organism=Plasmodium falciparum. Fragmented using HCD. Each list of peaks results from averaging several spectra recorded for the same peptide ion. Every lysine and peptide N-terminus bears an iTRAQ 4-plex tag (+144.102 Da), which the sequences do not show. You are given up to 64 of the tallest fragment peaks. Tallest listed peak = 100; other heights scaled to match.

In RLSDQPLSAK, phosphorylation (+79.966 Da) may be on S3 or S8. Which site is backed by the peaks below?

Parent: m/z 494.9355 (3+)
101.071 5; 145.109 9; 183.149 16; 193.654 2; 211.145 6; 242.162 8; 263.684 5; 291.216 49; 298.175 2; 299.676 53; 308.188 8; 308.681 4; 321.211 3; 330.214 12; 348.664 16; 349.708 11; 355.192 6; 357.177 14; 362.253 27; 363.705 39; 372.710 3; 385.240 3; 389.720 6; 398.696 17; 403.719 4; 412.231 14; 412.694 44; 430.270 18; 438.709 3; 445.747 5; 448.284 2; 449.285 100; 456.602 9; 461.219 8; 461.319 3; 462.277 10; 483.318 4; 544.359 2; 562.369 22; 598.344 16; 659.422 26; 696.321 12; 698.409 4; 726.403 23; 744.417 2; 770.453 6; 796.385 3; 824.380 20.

b5++ at 412.694, y3+ at 449.285 and y5+ at 659.422 can be matched with the modification on S3, but not with it on S8. The site of modification is S3; the peptide is RLS(ph)DQPLSAK.

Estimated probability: 99%
Marked peaks: 101.071 = imm. Q, 145.109 = tag ion, 183.149 = PL-CO internal, 211.145 = PL internal, 242.162 = b3-H3PO4++, 291.216 = y1+, 298.175 = PLS internal, 299.676 = b4-H3PO4++, 321.211 = y5-H2O++, 330.214 = y5++, 348.664 = b4++, 357.177 = y8+++, 362.253 = y2+, 363.705 = b5-H3PO4++, 385.240 = y6-H2O++, 412.231 = b6-H3PO4++, 412.694 = b5++, 449.285 = y3+, 461.219 = b6++, 462.277 = p-H3PO4+++, 483.318 = b3-H3PO4+, 544.359 = y4-H2O+, 562.369 = y4+, 598.344 = b4-H3PO4+, 659.422 = y5+, 696.321 = b4+, 726.403 = b5-H3PO4+, 770.453 = y6-NH3+, 796.385 = a5+, 824.380 = b5+